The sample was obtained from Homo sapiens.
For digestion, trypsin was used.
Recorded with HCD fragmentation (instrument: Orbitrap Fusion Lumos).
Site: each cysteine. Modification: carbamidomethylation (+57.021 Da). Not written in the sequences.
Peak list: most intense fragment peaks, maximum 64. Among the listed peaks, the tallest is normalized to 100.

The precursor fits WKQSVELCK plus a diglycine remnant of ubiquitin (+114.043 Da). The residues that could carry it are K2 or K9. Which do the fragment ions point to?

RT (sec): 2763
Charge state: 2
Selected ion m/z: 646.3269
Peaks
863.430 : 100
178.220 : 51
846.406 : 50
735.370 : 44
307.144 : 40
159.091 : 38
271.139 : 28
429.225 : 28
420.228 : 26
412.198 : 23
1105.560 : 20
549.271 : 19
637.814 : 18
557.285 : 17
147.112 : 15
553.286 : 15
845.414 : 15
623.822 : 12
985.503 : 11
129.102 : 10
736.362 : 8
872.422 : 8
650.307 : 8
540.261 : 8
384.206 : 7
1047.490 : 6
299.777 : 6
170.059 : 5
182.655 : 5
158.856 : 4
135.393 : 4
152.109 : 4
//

Looking at y2 at 307.144, y6 at 735.370 and y7 at 863.430, the match is with K2, not with K9. The modification lies on K2, hence WK[GG]QSVELCK.

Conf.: 0.99
Fragment annotation: 129.102 = y1-18 | 147.112 = y1 | 159.091 = W immonium | 307.144 = y2 | 412.198 = b2-17 | 420.228 = y3 | 429.225 = b2 | 540.261 = b3-17 | 549.271 = y4 | 553.286 = y8^2 | 557.285 = b3 | 637.814 = prec-17^2 | 735.370 = y6 | 845.414 = y7-18 | 846.406 = y7-17 | 863.430 = y7 | 872.422 = b6 | 985.503 = b7 | 1105.560 = y8